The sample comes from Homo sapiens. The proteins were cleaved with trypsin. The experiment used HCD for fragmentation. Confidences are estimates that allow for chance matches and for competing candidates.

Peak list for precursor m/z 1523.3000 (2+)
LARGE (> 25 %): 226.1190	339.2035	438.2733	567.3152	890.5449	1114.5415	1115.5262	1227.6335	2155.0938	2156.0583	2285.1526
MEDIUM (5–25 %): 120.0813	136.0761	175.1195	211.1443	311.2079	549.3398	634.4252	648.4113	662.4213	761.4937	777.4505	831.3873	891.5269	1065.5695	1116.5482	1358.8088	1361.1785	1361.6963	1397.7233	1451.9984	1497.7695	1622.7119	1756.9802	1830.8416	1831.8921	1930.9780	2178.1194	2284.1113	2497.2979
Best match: LPLPQLVEPQVSTNMGILPSVTMYNFR at M+1, tentative; or LPLPQLVEPQVSTN(deam)MGILPSVTMYNFR, speculative
The 1 Da shift has two readings: isotope or deamidation.
From protein: Nesprin-2 (SYNE2, Q8WXH0)
Position in protein: 4465-4491
Species: Homo sapiens
Explained peaks (first sequence): 175.1195 (y1) | 831.3873 (y6) | 1114.5415 (y9) | 1227.6335 (y10) | 1397.7233 (y12) | 2155.0938 (y19) | 2284.1113 (y20) | 1361.1785 (y24²⁺) | 211.1443 (b2) | 549.3398 (b5) | 662.4213 (b6) | 761.4937 (b7) | 890.5449 (b8) | 226.1190 (PQ internal) | 339.2035 (LPQ internal) | 438.2733 (PQLV internal) | 567.3152 (PQLVE internal) | 648.4113 (PLPQLV internal) | 120.0813 (imm F) | 136.0761 (imm Y)